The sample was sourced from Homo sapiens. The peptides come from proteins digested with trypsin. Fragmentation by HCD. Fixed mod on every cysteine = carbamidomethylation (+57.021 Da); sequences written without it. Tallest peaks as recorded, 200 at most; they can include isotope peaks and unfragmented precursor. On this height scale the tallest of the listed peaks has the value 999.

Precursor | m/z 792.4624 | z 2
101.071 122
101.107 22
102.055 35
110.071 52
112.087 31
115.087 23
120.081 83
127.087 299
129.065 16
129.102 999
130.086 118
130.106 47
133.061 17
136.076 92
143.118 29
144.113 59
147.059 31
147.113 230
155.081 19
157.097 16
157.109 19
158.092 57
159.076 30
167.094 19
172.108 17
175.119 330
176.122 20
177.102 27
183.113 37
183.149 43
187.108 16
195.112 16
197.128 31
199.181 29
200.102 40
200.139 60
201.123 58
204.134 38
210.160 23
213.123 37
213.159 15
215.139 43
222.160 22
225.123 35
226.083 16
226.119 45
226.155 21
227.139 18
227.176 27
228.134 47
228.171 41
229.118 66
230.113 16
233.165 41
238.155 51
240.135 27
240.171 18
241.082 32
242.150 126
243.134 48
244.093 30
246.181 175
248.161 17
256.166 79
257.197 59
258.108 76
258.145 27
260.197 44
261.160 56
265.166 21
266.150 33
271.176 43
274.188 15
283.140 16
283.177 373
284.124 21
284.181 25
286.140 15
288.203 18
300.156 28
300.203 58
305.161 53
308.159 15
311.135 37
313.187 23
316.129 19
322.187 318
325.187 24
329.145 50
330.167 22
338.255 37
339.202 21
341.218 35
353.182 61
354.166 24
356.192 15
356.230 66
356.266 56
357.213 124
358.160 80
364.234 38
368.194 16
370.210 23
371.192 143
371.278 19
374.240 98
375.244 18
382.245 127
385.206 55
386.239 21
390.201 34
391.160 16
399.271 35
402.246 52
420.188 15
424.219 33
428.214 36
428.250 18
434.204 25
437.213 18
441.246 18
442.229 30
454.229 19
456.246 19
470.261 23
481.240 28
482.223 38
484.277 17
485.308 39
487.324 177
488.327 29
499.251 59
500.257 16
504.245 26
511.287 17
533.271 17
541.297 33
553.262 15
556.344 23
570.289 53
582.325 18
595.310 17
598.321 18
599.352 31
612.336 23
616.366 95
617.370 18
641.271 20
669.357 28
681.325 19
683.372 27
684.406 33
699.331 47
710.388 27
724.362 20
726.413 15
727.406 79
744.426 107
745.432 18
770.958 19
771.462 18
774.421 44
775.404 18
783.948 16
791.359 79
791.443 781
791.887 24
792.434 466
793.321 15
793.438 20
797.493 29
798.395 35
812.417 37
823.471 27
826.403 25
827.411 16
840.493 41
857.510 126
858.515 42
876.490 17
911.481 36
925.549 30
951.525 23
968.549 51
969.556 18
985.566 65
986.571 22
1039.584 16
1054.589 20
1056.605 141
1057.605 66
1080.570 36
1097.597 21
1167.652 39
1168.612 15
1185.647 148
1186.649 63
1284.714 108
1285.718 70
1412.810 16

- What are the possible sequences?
  (carb)-KKVEAQLQELQVK (0.98)

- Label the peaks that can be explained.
  m/z 147.11: y1
m/z 246.18: y2
m/z 374.24: y3
m/z 487.32: y4
m/z 616.37: y5
m/z 744.43: y6
m/z 857.51: y7
m/z 985.57: y8
m/z 1056.61: y9
m/z 1185.65: y10
m/z 1284.71: y11
m/z 1412.81: y12
m/z 172.11: b1
m/z 300.20: b2
m/z 399.27: b3
m/z 599.35: b5
m/z 727.41: b6
m/z 840.49: b7
m/z 968.55: b8
m/z 1097.60: b9
m/z 129.10: y1-H2O
m/z 130.09: y1-NH3
m/z 228.17: y2-H2O
m/z 356.23: y3-H2O
m/z 357.21: y3-NH3
m/z 726.41: y6-H2O
m/z 484.28: y8-H2O++
m/z 1039.58: y9-NH3
m/z 1168.61: y10-NH3
m/z 283.18: b2-NH3
m/z 382.25: b3-NH3
m/z 511.29: b4-NH3
m/z 582.33: b5-NH3
m/z 710.39: b6-NH3
m/z 823.47: b7-NH3
m/z 951.53: b8-NH3
m/z 1080.57: b9-NH3
m/z 144.11: a1
m/z 371.28: a3
m/z 783.95: parent-NH3++
m/z 300.16: internal VEA
m/z 311.14: internal EAQ-H2O
m/z 313.19: internal AQL
m/z 329.15: internal EAQ
m/z 341.22: internal LQV
m/z 353.18: internal LQE-H2O
m/z 370.21: internal QLQ
m/z 371.19: internal LQE
m/z 428.21: internal VEAQ
m/z 428.25: internal KVEA
m/z 441.25: internal AQLQ
m/z 442.23: internal EAQL
m/z 470.26: internal ELQV
m/z 499.25: internal QLQE
m/z 101.07: immonium Q
m/z 101.11: immonium K
m/z 102.06: immonium E
m/z 130.11: y1-H2O M+1
m/z 284.18: b2-NH3 M+1
m/z 375.24: y3 M+1
m/z 488.33: y4 M+1
m/z 500.26: internal QLQE M+1
m/z 617.37: y5 M+1
m/z 745.43: y6 M+1
m/z 858.52: y7 M+1
m/z 969.56: b8 M+1
m/z 986.57: y8 M+1
m/z 1057.61: y9 M+1
m/z 1186.65: y10 M+1
m/z 1285.72: y11 M+1

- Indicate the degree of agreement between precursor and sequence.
  Theoretical m/z 792.4594; mass error +3.8 ppm.

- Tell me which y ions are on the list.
  y1, y2, y3, y4, y5, y6, y7, y8, y9, y10, y11 and y12.